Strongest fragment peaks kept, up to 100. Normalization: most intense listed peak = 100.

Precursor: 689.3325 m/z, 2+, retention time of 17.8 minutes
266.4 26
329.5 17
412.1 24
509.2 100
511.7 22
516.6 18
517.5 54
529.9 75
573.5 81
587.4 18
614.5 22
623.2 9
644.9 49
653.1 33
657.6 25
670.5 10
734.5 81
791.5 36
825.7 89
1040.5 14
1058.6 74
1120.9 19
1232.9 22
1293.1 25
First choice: KEAEEM[+15.9949]KPVSVD [confident]
Modified residues: oxidation on M6; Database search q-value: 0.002; Measured neutral mass: 1376.650 Da
Ions assigned: 573.5: b10++, 734.5: b6, 529.9: b9++, 1058.6: b9, 791.5: y7, 1120.9: y10, 587.4: b5, 516.6: y5 or y9-H2O++, 329.5: b3, 1040.5: b9-H2O, 623.2: b11++

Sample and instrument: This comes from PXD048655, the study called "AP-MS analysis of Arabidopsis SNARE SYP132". Sample from Arabidopsis thaliana. Enzymatic digestion was performed using trypsin. The peptide ions were fragmented by CID; the mass spectrometer was LTQ Orbitrap Elite. The fragment scans are low resolution (about ±0.5 m/z).